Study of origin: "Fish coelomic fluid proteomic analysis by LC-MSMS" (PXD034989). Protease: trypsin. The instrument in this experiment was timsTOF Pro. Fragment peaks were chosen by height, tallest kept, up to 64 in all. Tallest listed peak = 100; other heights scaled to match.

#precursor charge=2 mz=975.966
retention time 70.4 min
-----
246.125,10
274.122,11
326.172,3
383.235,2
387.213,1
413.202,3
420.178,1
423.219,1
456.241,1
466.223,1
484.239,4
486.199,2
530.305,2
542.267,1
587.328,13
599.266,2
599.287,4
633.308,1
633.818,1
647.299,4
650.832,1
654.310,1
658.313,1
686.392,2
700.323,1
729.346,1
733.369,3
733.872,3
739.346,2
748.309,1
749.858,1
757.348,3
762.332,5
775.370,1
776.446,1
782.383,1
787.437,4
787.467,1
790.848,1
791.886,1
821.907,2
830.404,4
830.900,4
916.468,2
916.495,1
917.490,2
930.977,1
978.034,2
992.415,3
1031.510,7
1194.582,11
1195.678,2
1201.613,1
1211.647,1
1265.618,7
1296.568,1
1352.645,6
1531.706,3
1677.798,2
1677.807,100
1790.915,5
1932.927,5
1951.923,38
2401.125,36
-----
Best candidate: C[Carbamidomethyl]IPDLSAYDETVGFHVK (0.99)
Monoisotopic mass: 1949.9193 Da; Bonds covered: 13 of 16; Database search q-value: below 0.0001; Neutral mass: 1949.917 Da; Residues whose order the peaks leave open: P3-D4, H15-K17
Peak labels: [(383.235, "y3"), (530.305, "y4"), (587.328, "y5"), (686.392, "y6"), (787.437, "y7"), (916.495, "y8"), (1031.510, "y9"), (1194.582, "y10"), (1265.618, "y11"), (633.308, "y11(2+)"), (1352.645, "y12"), (733.369, "y13(2+)"), (1677.807, "y15"), (1790.915, "y16"), (274.122, "b2"), (486.199, "b4"), (599.287, "b5"), (757.348, "b7"), (782.383, "y14-NH3(2+)"), (830.404, "y15-H2O(2+)"), (830.900, "y15-NH3(2+)"), (739.346, "b7-H2O"), (246.125, "a2"), (326.172, "IPD internal"), (413.202, "PDLS internal"), (484.239, "PDLSA internal"), (647.299, "PDLSAY internal"), (733.872, "y13(2+) M+1")]